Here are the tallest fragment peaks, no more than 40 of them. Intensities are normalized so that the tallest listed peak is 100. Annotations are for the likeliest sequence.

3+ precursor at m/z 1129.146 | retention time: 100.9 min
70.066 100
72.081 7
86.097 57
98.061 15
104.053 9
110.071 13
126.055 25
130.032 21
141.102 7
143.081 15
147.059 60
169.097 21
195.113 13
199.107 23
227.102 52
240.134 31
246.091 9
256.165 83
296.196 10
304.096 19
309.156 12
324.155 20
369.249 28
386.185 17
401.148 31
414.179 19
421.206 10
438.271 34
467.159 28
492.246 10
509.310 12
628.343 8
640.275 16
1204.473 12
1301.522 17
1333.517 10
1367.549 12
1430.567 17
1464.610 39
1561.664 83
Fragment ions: y12 = 1367.549, y13 = 1464.610, y14 = 1561.664, b2 = 304.096, b3 = 467.159, a1 = 147.059, int PA-CO = 141.102, int AA = 143.081, int PA = 169.097, int PP = 195.113, int TP = 199.107, int PE = 227.102, int PAA = 240.134, int AC(+71.04) = 246.091, int PEP = 324.155, int C(+71.04)PE = 401.148, int PAAC(+71.04) = 414.179, int PEPP = 421.206, int PPPEA = 492.246, int PAAC(+71.04)PE = 640.275, imm. P = 70.066, imm. L/I = 86.097, imm. M = 104.053, imm. H = 110.071
Leading candidate: C(+71.04)EYLMELMTPAAC(+71.04)PEPPPEAPTEDDHDEL
Certainty: 60%
Measured neutral mass: 3384.416 Da

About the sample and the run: Origin (species): Homo sapiens. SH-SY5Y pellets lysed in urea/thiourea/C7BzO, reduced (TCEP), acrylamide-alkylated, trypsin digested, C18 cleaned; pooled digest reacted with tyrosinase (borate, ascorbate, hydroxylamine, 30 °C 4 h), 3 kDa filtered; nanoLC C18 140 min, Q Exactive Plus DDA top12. The proteins underwent trypsin digestion.